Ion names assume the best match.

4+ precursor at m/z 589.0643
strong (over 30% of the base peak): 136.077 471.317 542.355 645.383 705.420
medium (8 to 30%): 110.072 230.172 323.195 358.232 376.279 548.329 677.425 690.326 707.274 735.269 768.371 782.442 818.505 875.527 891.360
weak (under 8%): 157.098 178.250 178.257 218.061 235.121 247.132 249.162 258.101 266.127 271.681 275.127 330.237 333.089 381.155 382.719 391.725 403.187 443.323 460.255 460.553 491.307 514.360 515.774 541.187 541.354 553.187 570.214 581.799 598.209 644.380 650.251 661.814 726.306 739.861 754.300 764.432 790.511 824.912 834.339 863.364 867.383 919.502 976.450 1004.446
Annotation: y1 at 376.28, y2 at 491.31, y3 at 548.33, y4 at 645.38, y4²⁺ at 323.20, y5 at 782.44, y5²⁺ at 391.73, y6 at 919.50, y6²⁺ at 460.26, y8²⁺ at 581.80, y9²⁺ at 661.81, y10²⁺ at 690.33, y10³⁺ at 460.55, y11²⁺ at 739.86, y12²⁺ at 768.37, y13²⁺ at 824.91, b1 at 358.23, b2 at 471.32, b3 at 542.36, b4 at 705.42, b5 at 818.51, b6 at 875.53, y5-H2O at 764.43, y5-H2O²⁺ at 382.72, y7-NH3²⁺ at 515.77, a1 at 330.24, a2 at 443.32, a3 at 514.36, a4 at 677.43, a5 at 790.51, int. GV at 157.10, int. GC(+57.02) at 218.06, int. HP at 235.12, int. HH-CO at 247.13, int. QH at 266.13, int. HH at 275.13, int. GC(+57.02)D at 333.09, int. DQH at 381.16, int. QHH at 403.19, int. C(+57.02)DQH at 541.19, imm. H at 110.07, imm. Y at 136.08, cleaved tag at 230.17
Putative peptide: (+229.16)-QLAYLGVGC(+57.02)DQHHPGDK(+229.16)
Conf.: firm
Also possible: none close
Mods: a TMT 6/10/11-plex tag on the N-terminus, carbamidomethylation on C9 and a TMT 6/10/11-plex tag on K17
Elemental formula: C97[13C]8H163N27[15N]2O30S
Intensity explained: 86%
Protein: histidine kinase (Dhaf_1339, B8G277)
Species: Desulfitobacterium hafniense
Observed mass: 2352.228 Da
Residues the ladder does not order: D10-Q11

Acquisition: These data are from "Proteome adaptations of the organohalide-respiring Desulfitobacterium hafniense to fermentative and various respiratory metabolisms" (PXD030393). The specimen is from Desulfitobacterium hafniense DCB-2. The sample: strain: DCB-2; material: cells; extract: OFF-Gel peptide fraction; fraction: 08. The digest was prepared with trypsin. MS2 spectra: HCD, acquired on Orbitrap Fusion Lumos.